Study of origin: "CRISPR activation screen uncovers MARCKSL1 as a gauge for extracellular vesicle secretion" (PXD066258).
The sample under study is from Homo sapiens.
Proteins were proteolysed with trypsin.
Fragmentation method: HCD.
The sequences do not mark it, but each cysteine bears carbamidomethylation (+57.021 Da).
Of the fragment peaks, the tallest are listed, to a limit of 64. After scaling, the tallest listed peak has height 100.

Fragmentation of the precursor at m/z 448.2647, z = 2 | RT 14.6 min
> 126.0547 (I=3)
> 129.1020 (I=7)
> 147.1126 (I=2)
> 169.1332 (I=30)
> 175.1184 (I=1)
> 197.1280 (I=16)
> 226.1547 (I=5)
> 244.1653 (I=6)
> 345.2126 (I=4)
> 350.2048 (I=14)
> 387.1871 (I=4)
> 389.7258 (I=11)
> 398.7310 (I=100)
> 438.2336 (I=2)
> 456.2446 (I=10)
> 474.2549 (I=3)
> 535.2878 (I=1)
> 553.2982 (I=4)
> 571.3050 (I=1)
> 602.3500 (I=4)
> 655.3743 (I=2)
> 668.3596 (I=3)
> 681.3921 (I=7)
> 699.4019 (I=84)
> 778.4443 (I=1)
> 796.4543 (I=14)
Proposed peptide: VPPKETPK
Confidence: very high, 99%
Formula: C41H70N10O12 | Calculated mass: 894.5175 Da | Precursor error: -2.9 ppm | Cleavages seen: 7 of 7 | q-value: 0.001 | Organism: Homo sapiens | Neutral mass: 894.515 Da | Cleavage: one end was not made by the enzyme | Residues whose order the peaks leave open: none
Annotated peaks: 129.1020 (y1-H2O), 147.1126 (y1), 169.1332 (a2), 197.1280 (b2), 226.1547 (y2-H2O), 244.1653 (y2), 345.2126 (y3), 350.2048 (y6^2+), 389.7258 (y7-H2O^2+), 398.7310 (y7^2+), 456.2446 (y4-H2O), 474.2549 (y4), 553.2982 (internal-PPKET), 602.3500 (y5), 681.3921 (y6-H2O), 699.4019 (y6), 778.4443 (y7-H2O), 796.4543 (y7)